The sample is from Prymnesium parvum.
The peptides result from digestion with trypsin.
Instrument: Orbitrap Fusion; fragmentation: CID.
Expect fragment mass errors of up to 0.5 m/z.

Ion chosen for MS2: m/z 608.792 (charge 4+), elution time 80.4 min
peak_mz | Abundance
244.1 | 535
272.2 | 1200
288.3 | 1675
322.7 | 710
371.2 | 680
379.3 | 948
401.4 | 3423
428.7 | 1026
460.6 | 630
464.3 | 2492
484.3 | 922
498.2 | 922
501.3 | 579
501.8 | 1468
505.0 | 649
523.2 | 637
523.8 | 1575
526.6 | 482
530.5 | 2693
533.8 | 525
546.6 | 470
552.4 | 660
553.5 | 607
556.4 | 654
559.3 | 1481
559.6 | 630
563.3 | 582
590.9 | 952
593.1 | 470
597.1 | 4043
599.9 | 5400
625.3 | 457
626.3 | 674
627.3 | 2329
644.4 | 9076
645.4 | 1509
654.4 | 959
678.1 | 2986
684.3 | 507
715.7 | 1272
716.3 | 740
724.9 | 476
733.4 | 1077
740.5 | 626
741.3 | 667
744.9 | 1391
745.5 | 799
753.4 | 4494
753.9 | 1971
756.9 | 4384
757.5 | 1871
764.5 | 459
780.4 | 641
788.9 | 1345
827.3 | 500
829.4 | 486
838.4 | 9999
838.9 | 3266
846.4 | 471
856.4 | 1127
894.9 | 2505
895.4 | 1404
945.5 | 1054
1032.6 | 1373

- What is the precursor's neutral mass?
  2431.139 Da, calculated as (m/z − 1.00728) × 4.

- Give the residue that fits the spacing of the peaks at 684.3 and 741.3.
  That is a gap of 57.0, so it matches glycine (G) (residue mass 57.0).

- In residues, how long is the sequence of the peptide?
  Its length is 21 residues.

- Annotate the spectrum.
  [(288.3, "y2"), (401.4, "y3"), (530.5, "y4"), (644.4, "y5"), (322.7, "y5 2+"), (757.5, "y6"), (379.3, "y6 2+"), (724.9, "y11 2+"), (753.4, "y12 2+"), (788.9, "y13 2+"), (846.4, "y14 2+"), (498.2, "b4"), (627.3, "b5"), (684.3, "b6"), (741.3, "b7"), (856.4, "b8"), (428.7, "b8 2+"), (464.3, "b9 2+"), (756.9, "b14 2+"), (597.1, "b16 3+"), (678.1, "b18 3+"), (740.5, "y6-NH3"), (1032.6, "y8-NH3"), (829.4, "b15-H2O 2+"), (838.4, "b15 2+ or b8-H2O"), (645.4, "y5 iso1")]

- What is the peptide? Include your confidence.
  * NHFVEGGDAGNREEYINELIR (0.99)

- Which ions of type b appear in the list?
  b4, b5, b6, b7, b8, b9, b14, b16 and b18.

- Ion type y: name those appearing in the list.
  y2, y3, y4, y5, y6, y11, y12, y13 and y14.

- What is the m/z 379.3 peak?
  Peak at m/z 379.3, assigned y6 2+: the last 6 residues (INELIR), charge 2+.